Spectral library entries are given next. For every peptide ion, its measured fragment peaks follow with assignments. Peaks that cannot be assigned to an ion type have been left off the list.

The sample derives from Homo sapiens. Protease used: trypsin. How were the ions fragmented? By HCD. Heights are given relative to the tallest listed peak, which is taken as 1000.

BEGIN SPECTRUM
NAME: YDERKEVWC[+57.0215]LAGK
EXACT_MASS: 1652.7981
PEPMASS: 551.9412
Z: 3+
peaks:
Mz=101.0713 int=99 ann=internal-AG-CO
Mz=102.0552 int=119 ann=imm E
Mz=129.0655 int=61 ann=internal-AG
Mz=129.1021 int=575 ann=y1-H2O
Mz=130.0860 int=230 ann=y1-NH3
Mz=133.0427 int=62 ann=imm C(cam)
Mz=136.0754 int=1000 ann=imm Y
Mz=147.1125 int=280 ann=y1
Mz=159.0912 int=363 ann=imm W
Mz=186.1239 int=82 ann=y2-H2O
Mz=204.1336 int=225 ann=y2
Mz=251.1012 int=61 ann=a2
Mz=275.1706 int=178 ann=y3
Mz=347.1155 int=64 ann=internal-WC[+57.0215]
Mz=388.2540 int=100 ann=y4
Mz=459.2429 int=111 ann=y11+++
Mz=460.7254 int=60 ann=b7++
Mz=548.2852 int=198 ann=y5
Mz=688.3593 int=92 ann=y11++
Mz=734.3633 int=150 ann=y6
Mz=745.8743 int=198 ann=y12++
Mz=821.3699 int=64 ann=b6
END SPECTRUM
P(correct): 99%

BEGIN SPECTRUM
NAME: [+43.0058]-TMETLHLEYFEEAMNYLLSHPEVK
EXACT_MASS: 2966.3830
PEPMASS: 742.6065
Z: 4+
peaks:
Mz=120.0809 int=226 ann=imm F
Mz=136.0759 int=731 ann=imm Y
Mz=147.1130 int=278 ann=y1
Mz=243.1345 int=174 ann=internal-LE
Mz=246.1815 int=295 ann=y2
Mz=248.1064 int=212 ann=a2
Mz=276.1017 int=673 ann=b2
Mz=378.6709 int=282 ann=b6++
Mz=472.2781 int=485 ann=y4
Mz=499.7361 int=325 ann=b8++
Mz=581.2670 int=336 ann=b9++
Mz=600.3259 int=206 ann=y10++
Mz=609.3366 int=218 ann=y5
Mz=696.3692 int=536 ann=y6
Mz=701.3689 int=198 ann=y12++
Mz=719.3210 int=186 ann=b11++
Mz=738.3513 int=370 ann=parent-NH3++++
Mz=738.6013 int=468 ann=parent-NH3++++ isotope
Mz=765.8844 int=281 ann=y13++
Mz=783.8444 int=417 ann=b12++
Mz=809.4533 int=671 ann=y7
Mz=819.3635 int=342 ann=b13++
Mz=830.4082 int=427 ann=y14++
Mz=898.1059 int=1000 ann=y22+++
Mz=903.9413 int=339 ann=y15++
Mz=922.5383 int=474 ann=y8
Mz=998.4653 int=198 ann=b8
Mz=1161.5260 int=200 ann=b9
END SPECTRUM
P(correct): 99%